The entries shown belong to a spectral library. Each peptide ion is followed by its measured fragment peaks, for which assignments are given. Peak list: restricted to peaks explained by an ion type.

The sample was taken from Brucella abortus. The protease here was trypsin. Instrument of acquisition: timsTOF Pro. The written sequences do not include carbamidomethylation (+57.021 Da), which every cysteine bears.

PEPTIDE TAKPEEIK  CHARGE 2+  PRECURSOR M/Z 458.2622
BEGIN PEAKS
260.196; 6% y(2)+
355.195; 3% int(KPE)
356.144; 13% int(PEE)
389.240; 8% y(3)+
469.229; 11% int(PEEI)
518.278; 2% y(4)+
527.279; 4% b(5)+
597.325; 4% y(5)-H2O+
615.334; 100% y(5)+
656.324; 9% b(6)+
725.428; 3% y(6)-H2O+
743.430; 26% y(6)+
814.468; 13% y(7)+
END PEAKS
Probability correct: 99%